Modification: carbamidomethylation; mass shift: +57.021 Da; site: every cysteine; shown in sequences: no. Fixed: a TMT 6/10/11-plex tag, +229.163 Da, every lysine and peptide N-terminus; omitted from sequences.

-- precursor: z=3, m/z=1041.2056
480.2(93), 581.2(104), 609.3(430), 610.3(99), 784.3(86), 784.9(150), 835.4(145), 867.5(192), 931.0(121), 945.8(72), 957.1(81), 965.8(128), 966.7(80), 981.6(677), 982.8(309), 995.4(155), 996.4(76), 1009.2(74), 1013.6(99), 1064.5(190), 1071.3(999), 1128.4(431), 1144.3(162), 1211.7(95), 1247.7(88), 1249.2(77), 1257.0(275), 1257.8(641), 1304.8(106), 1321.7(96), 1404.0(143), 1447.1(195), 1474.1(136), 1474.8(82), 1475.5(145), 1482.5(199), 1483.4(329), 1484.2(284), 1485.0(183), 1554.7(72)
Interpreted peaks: {"867.5": "y8", "981.6": "y9", "784.9": "y12++", "1144.3": "y18++", "1257.0": "y20++", "1321.7": "y21++", "480.2": "b2", "609.3": "b3", "835.4": "b5", "995.4": "b6", "1554.7": "b11", "1013.6": "b13++", "1071.3": "b14++", "1128.4": "b15++", "1247.7": "b18++", "1474.1": "b22++", "581.2": "a3", "1064.5": "a7 or y17++", "610.3": "b3 iso1", "996.4": "b6 iso1"}
Top hit: SYEPECPVAYEKNDNPAALNLLR
Conf.: high, 99%
Molecular formula: C132[13C]8H219N33[15N]2O43S; Precursor mass error: -0.2 ppm; Neutral mass: 3120.595 Da; Stretches of unproven order: S1-Y2, P4-E5, P7-E11, K12-N13, P16-A18, L19-L22

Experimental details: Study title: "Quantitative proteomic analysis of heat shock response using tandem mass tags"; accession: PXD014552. Organism of origin: Saccharomyces cerevisiae. The sample: run type: fraction series; method: TMT 2-plex, multinotch SPS-MS3, Orbitrap Fusion; fraction: super-fraction 1. Low-resolution MS/MS; allow 0.5 m/z on fragment masses.